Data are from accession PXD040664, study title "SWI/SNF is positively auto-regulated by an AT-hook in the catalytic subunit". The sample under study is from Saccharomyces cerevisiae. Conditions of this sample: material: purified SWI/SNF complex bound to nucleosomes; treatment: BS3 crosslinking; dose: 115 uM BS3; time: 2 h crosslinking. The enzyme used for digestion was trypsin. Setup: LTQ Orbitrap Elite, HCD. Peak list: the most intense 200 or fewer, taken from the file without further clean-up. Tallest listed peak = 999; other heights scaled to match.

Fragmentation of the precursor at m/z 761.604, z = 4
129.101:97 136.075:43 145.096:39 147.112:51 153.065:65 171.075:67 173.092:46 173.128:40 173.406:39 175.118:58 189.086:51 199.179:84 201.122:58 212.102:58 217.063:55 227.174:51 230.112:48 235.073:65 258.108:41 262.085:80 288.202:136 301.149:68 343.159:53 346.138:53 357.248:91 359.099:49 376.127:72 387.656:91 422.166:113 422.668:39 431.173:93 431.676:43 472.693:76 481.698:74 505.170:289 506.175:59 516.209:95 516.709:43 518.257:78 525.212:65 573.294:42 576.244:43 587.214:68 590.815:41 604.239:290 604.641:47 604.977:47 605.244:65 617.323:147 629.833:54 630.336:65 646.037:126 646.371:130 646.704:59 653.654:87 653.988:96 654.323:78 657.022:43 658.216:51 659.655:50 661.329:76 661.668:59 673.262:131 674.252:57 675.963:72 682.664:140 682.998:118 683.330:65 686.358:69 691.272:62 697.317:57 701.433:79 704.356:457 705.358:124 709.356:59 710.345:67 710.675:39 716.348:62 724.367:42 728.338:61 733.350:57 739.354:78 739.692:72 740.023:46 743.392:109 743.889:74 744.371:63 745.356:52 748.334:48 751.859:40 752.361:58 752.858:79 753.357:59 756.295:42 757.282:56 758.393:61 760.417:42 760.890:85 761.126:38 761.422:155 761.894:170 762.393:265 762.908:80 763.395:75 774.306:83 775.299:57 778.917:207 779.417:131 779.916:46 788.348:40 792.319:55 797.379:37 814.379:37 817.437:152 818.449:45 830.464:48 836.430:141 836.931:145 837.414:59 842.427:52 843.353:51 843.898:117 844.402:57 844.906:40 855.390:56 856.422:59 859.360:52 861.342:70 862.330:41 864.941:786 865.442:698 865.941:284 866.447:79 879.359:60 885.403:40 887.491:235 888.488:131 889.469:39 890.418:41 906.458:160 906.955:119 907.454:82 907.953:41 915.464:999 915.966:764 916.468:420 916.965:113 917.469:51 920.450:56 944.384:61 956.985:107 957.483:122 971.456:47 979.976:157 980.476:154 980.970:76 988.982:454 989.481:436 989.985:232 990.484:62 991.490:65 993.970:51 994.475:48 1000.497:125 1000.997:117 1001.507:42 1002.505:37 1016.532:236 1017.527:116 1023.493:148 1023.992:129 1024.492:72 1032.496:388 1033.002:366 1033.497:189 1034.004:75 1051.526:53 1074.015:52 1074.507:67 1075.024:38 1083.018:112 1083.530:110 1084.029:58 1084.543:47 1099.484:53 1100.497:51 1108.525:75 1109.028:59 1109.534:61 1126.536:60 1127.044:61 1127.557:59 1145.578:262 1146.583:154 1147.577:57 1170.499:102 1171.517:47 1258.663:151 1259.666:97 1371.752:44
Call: M[Oxidation]NNEVSTSTSM[Oxidation]TGDANLLEEGETSRPLK - 99%
PTMs: oxidation on M1 and oxidation on M11
Explained intensity: 61%
Bond coverage: 23 of 27
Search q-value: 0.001
Species: Saccharomyces cerevisiae
Observed mass: 3042.387 Da
Order taken from the database: M1-N2, T23-R25, P26-L27
Peak assignments: 129.101 y1-H2O, 147.112 y1, 171.075 internal ST-H2O, 189.086 internal ST, 199.179 internal LL-CO, 217.063 internal SM[Oxidation]-H2O, 227.174 internal LL, 235.073 internal SM[Oxidation], 262.085 b2, 343.159 internal NEV, 357.248 y3, 359.099 b3-NH3, 376.127 b3, 505.170 b4, 506.175 b4 iso1, 573.294 y10(2+), 576.244 a5, 587.214 b5-NH3, 604.239 b5, 605.244 b5 iso1, 629.833 y11(2+), 630.336 y11(2+) iso1, 659.655 y18(3+), 673.262 b6-H2O, 691.272 b6, 701.433 y6, 743.392 y13(2+), 743.889 y13(2+) iso1, 774.306 b7-H2O, 778.917 y14(2+), 779.417 y14(2+) iso1, 779.916 y14(2+) iso2, 792.319 b7, 830.464 y7, 836.430 y15(2+), 836.931 y15(2+) iso1, 856.422 y16-NH3(2+), 861.342 b8-H2O, 862.330 b8-NH3, 864.941 y16(2+), 865.442 y16(2+) iso1, 865.941 y16(2+) iso2, 866.447 y16(2+) iso3, 887.491 y8, 888.488 y8 iso1, 906.458 y17-H2O(2+), 906.955 y17-H2O(2+) iso1, 907.454 y17-H2O(2+) iso2, 907.953 y17-H2O(2+) iso3, 915.464 y17(2+), 915.966 y17(2+) iso1, 916.468 y17(2+) iso2, 916.965 y17(2+) iso3, 956.985 y18-CH4SO(2+), 957.483 y18-CH4SO(2+) iso1, 979.976 y18-H2O(2+), 980.476 y18-H2O(2+) iso1, 980.970 y18-H2O(2+) iso2, 988.982 y18(2+), 989.481 y18(2+) iso1, 989.985 y18(2+) iso2, 990.484 y18(2+) iso3, 1000.497 y19-CH4SO(2+), 1000.997 y19-CH4SO(2+) iso1, 1001.507 y19-CH4SO(2+) iso2, 1016.532 y9, 1017.527 y9 iso1, 1023.493 y19-H2O(2+), 1023.992 y19-H2O(2+) iso1, 1024.492 y19-H2O(2+) iso2, 1032.496 y19(2+), 1033.002 y19(2+) iso1, 1033.497 y19(2+) iso2, 1034.004 y19(2+) iso3, 1074.015 y20-H2O(2+), 1083.018 y20(2+), 1126.536 y21(2+), 1127.044 y21(2+) iso1, 1145.578 y10, 1146.583 y10 iso1, 1147.577 y10 iso2, 1258.663 y11, 1259.666 y11 iso1, 1371.752 y12